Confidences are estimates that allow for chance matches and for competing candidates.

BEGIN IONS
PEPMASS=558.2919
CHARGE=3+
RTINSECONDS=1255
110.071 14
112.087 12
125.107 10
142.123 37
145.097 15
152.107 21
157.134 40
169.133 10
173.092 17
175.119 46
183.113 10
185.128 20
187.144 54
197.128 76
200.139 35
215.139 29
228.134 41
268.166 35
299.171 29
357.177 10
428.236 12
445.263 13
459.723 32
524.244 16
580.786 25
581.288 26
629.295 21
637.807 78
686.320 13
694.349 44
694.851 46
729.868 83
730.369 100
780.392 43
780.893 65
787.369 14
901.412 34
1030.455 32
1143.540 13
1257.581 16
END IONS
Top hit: LTAINLENTEENRR (confidence 99%)
Modifications: none | Elemental formula: C68H117N23O26 | Precursor error: -0.1 ppm | Intensity explained: 92% | Protein match: Fructose-bisphosphate aldolase (O3P69_001657, A0AAW0UYP4) | Location: 44-57
Explained peaks: 112.087 Imm-R-NH3, 145.097 TA-CO internal, 157.134 AI-CO internal, 173.092 TA internal, 175.119 y1, 185.128 AI internal, 187.144 a2, 197.128 b2-H2O, 200.139 IN-CO internal, 215.139 b2, 228.134 IN internal, 268.166 b3-H2O, 299.171 AIN internal, 357.177 NLE internal, 428.236 y3-NH3, 445.263 y3, 459.723 y7^2, 524.244 y8^2, 580.786 y9^2, 581.288 y9^2 iso1, 629.295 y10-NH3^2, 637.807 y10^2, 686.320 y5-NH3, 694.349 y11^2, 694.851 y11^2 iso1, 729.868 y12^2, 730.369 y12^2 iso1, 780.392 y13^2, 780.893 y13^2 iso1, 787.369 y6-NH3, 901.412 y7-NH3, 1030.455 y8-NH3, 1143.540 y9-NH3, 1257.581 y10-NH3

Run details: Organism: Scylla paramamosain. Cleavage enzyme: trypsin. Spectra were acquired by HCD fragmentation; the instrument was Orbitrap Fusion Lumos.